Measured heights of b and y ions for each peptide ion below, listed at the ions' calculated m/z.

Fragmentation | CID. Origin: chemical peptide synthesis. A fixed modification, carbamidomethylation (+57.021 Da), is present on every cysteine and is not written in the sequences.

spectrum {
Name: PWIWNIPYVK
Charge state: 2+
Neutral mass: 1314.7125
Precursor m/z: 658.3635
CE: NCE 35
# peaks
(246.18, 5) <y2>,
(284.14, 58) <b2>,
(397.22, 25) <b3>,
(409.24, 3) <y3>,
(506.30, 69) <y4>,
(516.80, 3) <y8 2+>,
(583.30, 11) <b4>,
(609.84, 5) <y9 2+>,
(619.38, 14) <y5>,
(697.35, 7) <b5>,
(733.42, 28) <y6>,
(810.43, 33) <b6>,
(907.48, 2) <b7>,
(919.50, 94) <y7>,
(1032.59, 100) <y8>,
(1070.55, 8) <b8>,
(1169.61, 18) <b9>,
(1218.67, 6) <y9>
}

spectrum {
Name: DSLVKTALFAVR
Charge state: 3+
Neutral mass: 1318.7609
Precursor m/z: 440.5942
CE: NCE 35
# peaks
(173.12, 2) <y3 2+>,
(175.12, 11) <y1>,
(203.07, 15) <b2>,
(246.65, 57) <y4 2+>,
(274.19, 23) <y2>,
(303.19, 19) <y5 2+>,
(316.15, 10) <b3>,
(338.71, 1) <y6 2+>,
(345.22, 67) <y3>,
(358.20, 4) <b7 2+>,
(389.23, 2) <y7 2+>,
(414.74, 33) <b8 2+>,
(415.22, 28) <b4>,
(453.28, 24) <y8 2+>,
(488.28, 14) <b9 2+>,
(492.29, 100) <y4>,
(502.82, 76) <y9 2+>,
(523.80, 14) <b10 2+>,
(559.36, 83) <y10 2+>,
(573.33, 2) <b11 2+>,
(605.38, 11) <y5>,
(644.36, 2) <b6>,
(715.40, 18) <b7>,
(777.46, 2) <y7>,
(828.48, 24) <b8>
}

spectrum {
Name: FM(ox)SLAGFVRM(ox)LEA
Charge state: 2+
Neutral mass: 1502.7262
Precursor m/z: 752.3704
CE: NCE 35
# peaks
(295.11, 5) <b2>,
(382.14, 3) <b3>,
(479.22, 1) <y4>,
(495.23, 3) <b4>,
(513.27, 1) <b9 2+>,
(561.80, 1) <y10 2+>,
(566.26, 4) <b5>,
(586.78, 10) <b10 2+>,
(605.32, 4) <y11 2+>,
(623.29, 2) <b6>,
(635.32, 26) <y5>,
(643.33, 15) <b11 2+>,
(678.84, 2) <y12 2+>,
(707.85, 100) <b12 2+>,
(734.39, 13) <y6>,
(770.35, 3) <b7>,
(869.42, 7) <b8>,
(881.45, 6) <y7>,
(938.48, 33) <y8>,
(1009.51, 21) <y9>,
(1025.52, 5) <b9>,
(1122.60, 4) <y10>,
(1172.56, 3) <b10>,
(1209.63, 16) <y11>,
(1285.64, 8) <b11>
}

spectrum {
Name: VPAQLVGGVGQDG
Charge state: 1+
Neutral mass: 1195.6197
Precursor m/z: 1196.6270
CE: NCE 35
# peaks
(396.22, 3) <b4>,
(509.31, 35) <b5>,
(532.24, 2) <y6>,
(589.26, 13) <y7>,
(608.38, 47) <b6>,
(665.40, 16) <b7>,
(688.33, 13) <y8>,
(722.42, 45) <b8>,
(801.41, 15) <y9>,
(821.49, 100) <b9>,
(878.51, 12) <b10>,
(929.47, 11) <y10>,
(1000.51, 8) <y11>,
(1006.57, 45) <b11>,
(1097.56, 14) <y12>,
(1121.59, 72) <b12>
}

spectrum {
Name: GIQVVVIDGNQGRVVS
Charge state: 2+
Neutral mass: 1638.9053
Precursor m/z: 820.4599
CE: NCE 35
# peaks
(398.24, 2) <b4>,
(497.31, 4) <b5>,
(517.31, 2) <y5>,
(596.38, 6) <b6>,
(645.37, 1) <y6>,
(668.87, 28) <b13 2+>,
(709.46, 15) <b7>,
(718.40, 85) <b14 2+>,
(735.41, 1) <y14 2+>,
(759.41, 13) <y7>,
(767.94, 100) <b15 2+>,
(791.95, 3) <y15 2+>,
(824.49, 2) <b8>,
(881.51, 2) <b9>,
(931.46, 7) <y9>,
(995.55, 1) <b10>,
(1044.54, 4) <y10>,
(1123.61, 3) <b11>,
(1143.61, 4) <y11>,
(1180.63, 1) <b12>,
(1242.68, 1) <y12>,
(1336.73, 5) <b13>,
(1435.80, 3) <b14>
}

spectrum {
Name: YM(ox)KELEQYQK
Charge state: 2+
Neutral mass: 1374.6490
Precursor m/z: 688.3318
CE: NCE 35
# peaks
(275.17, 5) <y2>,
(311.11, 21) <b2>,
(438.23, 18) <y3>,
(439.20, 10) <b3>,
(469.23, 1) <y7 2+>,
(533.28, 47) <y8 2+>,
(551.25, 5) <b8 2+>,
(566.29, 42) <y4>,
(568.24, 15) <b4>,
(606.80, 25) <y9 2+>,
(615.28, 6) <b9 2+>,
(681.33, 10) <b5>,
(695.34, 23) <y5>,
(808.42, 55) <y6>,
(810.37, 31) <b6>,
(937.46, 71) <y7>,
(938.43, 32) <b7>,
(1065.56, 100) <y8>,
(1101.49, 11) <b8>,
(1212.59, 4) <y9>,
(1229.55, 17) <b9>
}

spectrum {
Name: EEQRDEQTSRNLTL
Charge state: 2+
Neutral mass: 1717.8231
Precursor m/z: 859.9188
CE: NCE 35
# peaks
(543.25, 6) <b4>,
(616.38, 4) <y5>,
(630.28, 11) <b10 2+>,
(658.28, 34) <b5>,
(666.85, 4) <y11 2+>,
(687.31, 8) <b11 2+>,
(703.41, 7) <y6>,
(730.88, 100) <y12 2+>,
(743.85, 4) <b12 2+>,
(787.32, 20) <b6>,
(794.37, 32) <b13 2+>,
(795.40, 22) <y13 2+>,
(804.46, 8) <y7>,
(915.38, 11) <b7>,
(932.52, 18) <y8>,
(1016.43, 4) <b8>,
(1061.56, 43) <y9>,
(1103.46, 3) <b9>,
(1176.59, 12) <y10>
}

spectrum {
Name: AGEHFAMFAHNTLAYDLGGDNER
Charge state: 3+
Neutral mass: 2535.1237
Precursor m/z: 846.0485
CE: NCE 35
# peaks
(372.66, 1) <b7 2+>,
(395.17, 4) <b4>,
(418.20, 10) <y3>,
(519.73, 3) <y9 2+>,
(533.23, 5) <y4>,
(542.24, 10) <b5>,
(550.24, 9) <b10 2+>,
(555.25, 3) <y10 2+>,
(590.25, 23) <y5>,
(607.26, 21) <b11 2+>,
(611.79, 1) <y11 2+>,
(613.27, 6) <b6>,
(647.27, 61) <y6>,
(657.79, 39) <b12 2+>,
(662.31, 2) <y12 2+>,
(714.33, 41) <b13 2+>,
(719.33, 6) <y13 2+>,
(744.31, 10) <b7>,
(749.85, 100) <b14 2+>,
(760.36, 58) <y7>,
(787.86, 6) <y14 2+>,
(823.38, 10) <y15 2+>,
(831.38, 35) <b15 2+>,
(875.39, 37) <y8>,
(888.89, 79) <b16 2+>,
(891.38, 9) <b8>,
(896.92, 6) <y16 2+>,
(945.44, 54) <b17 2+>,
(962.42, 20) <b9>,
(973.95, 39) <b18 2+>,
(997.95, 21) <y18 2+>,
(1002.46, 8) <b19 2+>,
(1038.45, 59) <y9>,
(1059.97, 5) <b20 2+>,
(1071.49, 23) <y19 2+>,
(1099.48, 7) <b10>,
(1109.49, 57) <y10>,
(1116.99, 3) <b21 2+>,
(1140.02, 2) <y20 2+>,
(1181.51, 8) <b22 2+>,
(1204.54, 1) <y21 2+>,
(1213.52, 2) <b11>,
(1222.57, 17) <y11>,
(1314.57, 2) <b12>,
(1323.62, 8) <y12>,
(1427.65, 1) <b13>,
(1437.66, 6) <y13>,
(1498.69, 2) <b14>
}

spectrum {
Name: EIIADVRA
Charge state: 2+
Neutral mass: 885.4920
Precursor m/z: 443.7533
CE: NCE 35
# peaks
(243.13, 19) <b2>,
(246.16, 58) <y2>,
(322.69, 76) <y6 2+>,
(345.22, 51) <y3>,
(356.22, 9) <b3>,
(379.23, 1) <y7 2+>,
(399.23, 24) <b7 2+>,
(427.26, 8) <b4>,
(460.25, 77) <y4>,
(531.29, 100) <y5>,
(542.28, 7) <b5>,
(641.35, 1) <b6>,
(644.37, 47) <y6>,
(797.45, 2) <b7>
}

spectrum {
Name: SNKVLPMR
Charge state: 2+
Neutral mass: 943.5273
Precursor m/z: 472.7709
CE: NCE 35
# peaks
(175.12, 6) <y1>,
(202.08, 5) <b2>,
(271.67, 3) <b5 2+>,
(306.16, 1) <y2>,
(320.19, 2) <b6 2+>,
(330.18, 16) <b3>,
(372.23, 39) <y6 2+>,
(385.72, 2) <b7 2+>,
(403.21, 50) <y3>,
(429.25, 54) <b4>,
(516.30, 96) <y4>,
(542.33, 23) <b5>,
(615.36, 100) <y5>,
(743.46, 18) <y6>,
(770.42, 4) <b7>
}

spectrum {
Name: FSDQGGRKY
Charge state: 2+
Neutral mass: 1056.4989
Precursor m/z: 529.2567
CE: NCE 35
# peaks
(182.08, 4) <y1>,
(235.11, 27) <b2>,
(310.18, 6) <y2>,
(350.13, 33) <b3>,
(354.69, 67) <y6 2+>,
(374.67, 5) <b7 2+>,
(412.21, 95) <y7 2+>,
(438.72, 49) <b8 2+>,
(455.72, 100) <y8 2+>,
(466.28, 3) <y3>,
(478.19, 16) <b4>,
(523.30, 15) <y4>,
(580.32, 93) <y5>,
(708.38, 84) <y6>,
(748.34, 20) <b7>,
(823.41, 46) <y7>,
(876.43, 7) <b8>,
(910.44, 7) <y8>
}

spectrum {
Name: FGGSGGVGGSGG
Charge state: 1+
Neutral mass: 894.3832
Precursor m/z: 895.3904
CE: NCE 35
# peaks
(334.14, 12) <y5>,
(349.15, 2) <b4>,
(406.17, 5) <b5>,
(433.20, 33) <y6>,
(463.19, 7) <b6>,
(490.23, 33) <y7>,
(547.25, 43) <y8>,
(562.26, 93) <b7>,
(619.28, 29) <b8>,
(634.28, 26) <y9>,
(676.30, 29) <b9>,
(691.30, 95) <y10>,
(748.32, 24) <y11>,
(763.34, 57) <b10>,
(820.36, 100) <b11>
}

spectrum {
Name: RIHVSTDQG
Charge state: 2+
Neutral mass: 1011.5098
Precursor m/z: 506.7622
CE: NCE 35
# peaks
(204.10, 9) <y2>,
(270.19, 5) <b2>,
(297.18, 2) <b5 2+>,
(319.12, 7) <y3>,
(347.70, 3) <b6 2+>,
(405.22, 50) <b7 2+>,
(407.25, 25) <b3>,
(420.17, 6) <y4>,
(428.71, 8) <y8 2+>,
(469.25, 100) <b8 2+>,
(593.35, 14) <b5>,
(606.27, 16) <y6>,
(694.40, 16) <b6>,
(743.33, 6) <y7>,
(809.43, 44) <b7>,
(856.42, 8) <y8>
}